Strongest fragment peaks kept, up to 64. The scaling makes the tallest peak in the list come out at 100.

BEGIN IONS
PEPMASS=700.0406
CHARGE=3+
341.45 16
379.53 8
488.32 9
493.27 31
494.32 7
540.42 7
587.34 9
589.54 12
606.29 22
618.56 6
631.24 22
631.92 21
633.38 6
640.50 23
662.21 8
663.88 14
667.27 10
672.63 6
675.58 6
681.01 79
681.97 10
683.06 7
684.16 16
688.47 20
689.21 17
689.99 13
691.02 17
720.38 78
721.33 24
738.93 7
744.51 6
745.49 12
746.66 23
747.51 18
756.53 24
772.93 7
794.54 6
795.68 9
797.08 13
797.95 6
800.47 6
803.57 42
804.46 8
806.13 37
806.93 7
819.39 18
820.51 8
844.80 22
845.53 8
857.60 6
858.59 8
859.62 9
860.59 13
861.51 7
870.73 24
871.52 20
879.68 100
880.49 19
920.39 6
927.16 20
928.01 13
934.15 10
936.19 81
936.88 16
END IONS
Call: NLLFVNADKYTVNLNFGR (confidence 99%)
Bonds covered: 11 of 17
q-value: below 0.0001
Peak assignments: 488.32 (b4+); 493.27 (y4+); 494.32 (y4+ isotope); 587.34 (b5+); 606.29 (y5+ or y10++); 640.50 (b11++); 663.88 (y11++); 681.01 (b12-H2O++); 720.38 (y6+); 721.33 (y6+ isotope); 756.53 (y13++); 794.54 (b14-H2O++); 803.57 (b14++); 806.13 (y14++); 819.39 (y7+); 820.51 (y7+ isotope); 860.59 (b15++); 879.68 (y15++); 920.39 (y8+); 934.15 (b16++); 936.19 (y16++)

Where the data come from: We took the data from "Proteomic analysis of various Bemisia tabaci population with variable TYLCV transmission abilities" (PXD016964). Biological source: Bemisia tabaci. Sample conditions: material: whole adult insects; medium: cotton seedlings. Enzyme: trypsin. Instrument | LTQ Orbitrap Velos. Fragments were measured at unit resolution, so match them within 0.5 m/z.